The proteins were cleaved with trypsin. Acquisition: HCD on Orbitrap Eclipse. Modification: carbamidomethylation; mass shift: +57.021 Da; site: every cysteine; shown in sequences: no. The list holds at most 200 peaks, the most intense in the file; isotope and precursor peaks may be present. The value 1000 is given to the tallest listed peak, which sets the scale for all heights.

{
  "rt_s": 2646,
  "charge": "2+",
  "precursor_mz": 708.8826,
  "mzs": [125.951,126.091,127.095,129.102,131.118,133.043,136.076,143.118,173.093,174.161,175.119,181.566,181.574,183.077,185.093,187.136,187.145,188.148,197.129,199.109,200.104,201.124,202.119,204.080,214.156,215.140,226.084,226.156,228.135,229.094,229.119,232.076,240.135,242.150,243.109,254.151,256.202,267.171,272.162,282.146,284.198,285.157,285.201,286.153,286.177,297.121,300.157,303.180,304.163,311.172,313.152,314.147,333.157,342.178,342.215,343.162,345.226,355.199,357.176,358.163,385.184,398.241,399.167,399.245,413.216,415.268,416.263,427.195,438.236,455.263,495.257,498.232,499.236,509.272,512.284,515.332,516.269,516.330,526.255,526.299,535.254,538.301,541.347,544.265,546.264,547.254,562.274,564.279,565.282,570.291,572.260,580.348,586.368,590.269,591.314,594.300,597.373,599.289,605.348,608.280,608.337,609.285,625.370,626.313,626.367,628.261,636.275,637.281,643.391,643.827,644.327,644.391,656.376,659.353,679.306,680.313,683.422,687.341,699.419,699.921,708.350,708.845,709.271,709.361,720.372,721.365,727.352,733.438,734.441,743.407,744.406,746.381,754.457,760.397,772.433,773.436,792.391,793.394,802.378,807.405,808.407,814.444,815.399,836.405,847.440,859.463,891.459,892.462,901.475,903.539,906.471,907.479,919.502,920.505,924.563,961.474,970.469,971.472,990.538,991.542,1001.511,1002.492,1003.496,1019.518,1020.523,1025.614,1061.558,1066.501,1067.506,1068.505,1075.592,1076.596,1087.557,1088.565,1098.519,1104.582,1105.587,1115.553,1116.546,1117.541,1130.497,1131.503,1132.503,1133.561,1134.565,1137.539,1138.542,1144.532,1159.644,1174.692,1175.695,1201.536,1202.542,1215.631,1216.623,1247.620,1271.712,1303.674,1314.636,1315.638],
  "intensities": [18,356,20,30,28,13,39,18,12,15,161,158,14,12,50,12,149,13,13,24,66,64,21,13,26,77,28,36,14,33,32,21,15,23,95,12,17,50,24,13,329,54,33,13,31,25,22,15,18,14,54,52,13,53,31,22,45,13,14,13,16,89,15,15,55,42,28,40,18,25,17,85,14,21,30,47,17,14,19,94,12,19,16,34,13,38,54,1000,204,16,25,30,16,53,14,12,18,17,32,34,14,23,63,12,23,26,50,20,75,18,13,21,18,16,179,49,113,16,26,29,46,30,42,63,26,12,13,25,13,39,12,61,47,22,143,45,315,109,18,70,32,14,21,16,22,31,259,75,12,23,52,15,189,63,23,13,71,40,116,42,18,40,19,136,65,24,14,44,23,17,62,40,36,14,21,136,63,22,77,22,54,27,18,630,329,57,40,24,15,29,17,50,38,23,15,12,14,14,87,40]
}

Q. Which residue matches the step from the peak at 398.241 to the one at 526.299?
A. Gap 128.058: glutamine (Q), residue mass 128.059.

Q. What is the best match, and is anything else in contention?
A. LK[Acetyl]NQVLDPYER (confidence 99%)

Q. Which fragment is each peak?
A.
* 564.279 = y4
* 1133.561 = y9
* 126.091 = K(ac)-17 immonium
* 284.198 = b2
* 1134.565 = y9+i
* 792.391 = y6
* 891.459 = y7
* 565.282 = y4+i
* 679.306 = y5
* 175.119 = y1
* 1019.518 = y8
* 793.394 = y6+i
* 243.109 = internal-NQ
* 526.299 = b4
* 398.241 = b3
* 892.462 = y7+i
* 1020.523 = y8+i
* 201.124 = internal-LD-28
* 625.370 = b5
* 413.216 = internal-K[Acetyl]NQ
* 285.157 = internal-K[Acetyl]N
* 342.178 = internal-NQV
* 267.171 = b2-17
* 680.313 = y5+i
* 1002.492 = y8-17
* 136.076 = Y immonium
* 547.254 = y4-17
* 285.201 = b2+i
* 229.119 = internal-LD
* 512.284 = internal-K[Acetyl]NQV
* 455.263 = internal-NQVL
* 1115.553 = y9-18
* 509.272 = b4-17
* 127.095 = K(ac)-17 immonium+i
* 1003.496 = y8-17+i
* 597.373 = a5
* 304.163 = y2
* 1001.511 = y8-18
* 643.827 = y10-17^2
* 143.118 = K(ac) immonium
* 256.202 = a2
* 399.245 = b3+i
* 608.337 = b5-17
* 228.135 = internal-QV
* 1303.674 = y10
* 644.327 = y10-17^2+i
* 546.264 = y4-18
* 286.153 = y2-18

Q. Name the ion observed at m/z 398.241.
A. The signal at m/z 398.241 corresponds to b3, namely the first 3 residues (LKN), charge 1+.

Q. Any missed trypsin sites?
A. Missed sites: 0.

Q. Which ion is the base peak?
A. m/z 564.279 is assigned as y4, that is, the last 4 residues (PYER), charge 1+.

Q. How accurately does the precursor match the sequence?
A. The error is +6.9 ppm relative to the theoretical m/z of 708.8777.